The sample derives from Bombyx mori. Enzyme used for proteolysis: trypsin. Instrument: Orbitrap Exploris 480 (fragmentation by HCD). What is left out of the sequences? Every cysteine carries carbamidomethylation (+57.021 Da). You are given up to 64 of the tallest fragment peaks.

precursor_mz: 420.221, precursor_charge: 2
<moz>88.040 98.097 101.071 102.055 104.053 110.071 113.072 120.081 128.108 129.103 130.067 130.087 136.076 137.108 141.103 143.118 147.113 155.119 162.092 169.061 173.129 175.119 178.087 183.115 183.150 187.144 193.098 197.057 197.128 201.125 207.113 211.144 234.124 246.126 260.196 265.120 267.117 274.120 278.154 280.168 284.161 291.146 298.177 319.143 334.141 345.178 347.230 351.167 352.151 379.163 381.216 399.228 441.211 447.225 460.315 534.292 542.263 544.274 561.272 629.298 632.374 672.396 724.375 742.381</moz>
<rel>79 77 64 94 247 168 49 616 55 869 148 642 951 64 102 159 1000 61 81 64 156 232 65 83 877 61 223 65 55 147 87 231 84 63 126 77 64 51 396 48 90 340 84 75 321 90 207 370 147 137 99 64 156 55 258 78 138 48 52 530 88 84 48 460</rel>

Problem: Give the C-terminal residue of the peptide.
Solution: It is lysine (K).

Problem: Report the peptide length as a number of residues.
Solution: Its length is 7 residues.

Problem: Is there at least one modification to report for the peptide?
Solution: None to report.

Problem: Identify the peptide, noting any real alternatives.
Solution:
- PLSTYMK (very strong)

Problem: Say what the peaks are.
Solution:
y1: 147.113
y2: 278.154
y4: 542.263
y5: 629.298
y6: 742.381
b2: 211.144
b3: 298.177
b4: 399.228
y1-18: 129.103
y1-17: 130.087
y6-18: 724.375
b3-18: 280.168
b4-18: 381.216
b5-18: 544.274
a2: 183.150
LS-28 internal: 173.129
LS-18 internal: 183.115
LS internal: 201.125
TY internal: 265.120
STY-18 internal: 334.141
STY internal: 352.151
imm(M): 104.053
imm(Y): 136.076

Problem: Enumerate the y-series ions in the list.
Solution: y1, y2, y4, y5 and y6.

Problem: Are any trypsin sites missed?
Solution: Count: 0.

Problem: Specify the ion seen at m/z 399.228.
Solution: The peak at m/z 399.228 belongs to b4, i.e. the first 4 residues (PLST), charge 1+.